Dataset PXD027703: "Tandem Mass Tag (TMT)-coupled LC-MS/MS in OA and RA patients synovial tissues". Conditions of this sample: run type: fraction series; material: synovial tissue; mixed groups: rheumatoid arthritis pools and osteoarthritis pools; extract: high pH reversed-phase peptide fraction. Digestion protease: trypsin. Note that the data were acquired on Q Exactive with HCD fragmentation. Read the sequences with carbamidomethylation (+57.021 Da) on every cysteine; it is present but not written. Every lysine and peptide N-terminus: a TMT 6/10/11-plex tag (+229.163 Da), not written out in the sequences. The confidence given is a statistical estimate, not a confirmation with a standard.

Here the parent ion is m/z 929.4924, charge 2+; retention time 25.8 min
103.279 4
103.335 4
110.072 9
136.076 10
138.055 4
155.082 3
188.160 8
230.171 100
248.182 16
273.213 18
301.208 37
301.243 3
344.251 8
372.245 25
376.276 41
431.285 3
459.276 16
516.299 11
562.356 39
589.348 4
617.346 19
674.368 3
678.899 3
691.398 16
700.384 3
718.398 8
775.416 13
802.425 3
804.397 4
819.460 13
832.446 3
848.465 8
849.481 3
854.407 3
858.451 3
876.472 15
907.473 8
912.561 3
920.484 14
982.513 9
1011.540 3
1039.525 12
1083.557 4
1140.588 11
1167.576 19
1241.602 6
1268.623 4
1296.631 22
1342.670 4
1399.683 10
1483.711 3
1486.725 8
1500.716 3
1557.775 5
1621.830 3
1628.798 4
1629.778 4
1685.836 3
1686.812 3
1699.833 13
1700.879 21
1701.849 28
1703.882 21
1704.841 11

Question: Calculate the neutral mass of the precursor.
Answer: Result 1856.970 Da; calc: (m/z − 1.00728) × 2.

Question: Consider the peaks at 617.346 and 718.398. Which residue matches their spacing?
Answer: A difference of 101.052 is observed; it matches threonine (T), residue mass 101.048.

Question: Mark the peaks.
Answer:
imm Y 136.08
whole tag 230.17
a1 273.21
b1 301.21
a2 344.25
b2 372.25
y1 376.28
a3 431.29
b3 459.28
b4 516.30
y2 562.36
a5 589.35
b5 617.35
y3-NH3 674.37
y3 691.40
b6-H2O 700.38
b6 718.40
b7 775.42
y4-NH3 802.43
y4 819.46
a8 848.47
b8-H2O 858.45
b8 876.47
p-H2O++ 920.48
y5 982.51
b9 1039.53
y6 1083.56
y7 1140.59
b10 1167.58
b11 1296.63
y9 1342.67
y11 1486.73
y12 1557.78

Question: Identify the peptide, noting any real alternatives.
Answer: AASGTTGTYQEWK
Match confidence: very strong, 99%
Also possible: -

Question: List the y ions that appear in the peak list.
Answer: y1, y2, y3, y4, y5, y6, y7, y9, y11 and y12.

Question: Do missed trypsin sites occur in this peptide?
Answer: Count: 0.

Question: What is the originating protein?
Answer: Apolipoprotein B-100 (APOB, P04114), residues 4133 to 4145.